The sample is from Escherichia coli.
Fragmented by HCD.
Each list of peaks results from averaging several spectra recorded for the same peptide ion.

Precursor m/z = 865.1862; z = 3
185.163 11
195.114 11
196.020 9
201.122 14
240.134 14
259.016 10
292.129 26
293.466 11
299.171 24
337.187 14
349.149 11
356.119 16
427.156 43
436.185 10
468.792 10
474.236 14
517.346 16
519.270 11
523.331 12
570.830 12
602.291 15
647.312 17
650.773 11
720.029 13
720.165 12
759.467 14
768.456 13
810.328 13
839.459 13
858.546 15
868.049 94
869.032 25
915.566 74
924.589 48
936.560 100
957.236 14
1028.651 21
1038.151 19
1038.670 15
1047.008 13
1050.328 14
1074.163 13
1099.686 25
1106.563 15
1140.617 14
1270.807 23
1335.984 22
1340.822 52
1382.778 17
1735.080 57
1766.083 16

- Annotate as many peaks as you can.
  517.35 -> y4 | 759.47 -> y6 +IE | 858.55 -> y7 +V | 915.57 -> y8 +G | 1028.65 -> y9 +L | 1099.69 -> y10 +A | 1340.82 -> y13 +AGL | 1735.08 -> y17 | 868.05 -> y17^2 | 924.59 -> y18^2 +I | 1038.15 -> y20^2 +QV | 647.31 -> b6 | 292.13 -> int(YQ) | 299.17 -> int(AQV) | 349.15 -> int(GYQ) | 523.33 -> int(PALLAG) | 1038.67 -> y20^2+i

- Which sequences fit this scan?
  VGYQAQVIPALLAGLALGVIETRLK
Estimated confidence: confident, 99%
Next best: nothing close

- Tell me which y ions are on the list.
  y4, y6, y7, y8, y9, y10, y13, y17, y18 and y20.

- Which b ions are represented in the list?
  b6.

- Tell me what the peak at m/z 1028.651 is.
  The peak at m/z 1028.651 belongs to y9, i.e. the last 9 residues (LGVIETRLK), charge 1+.

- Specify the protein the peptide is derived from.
  PTS system trehalose-specific EIIBC component (treB, P36672), residues 226 to 250.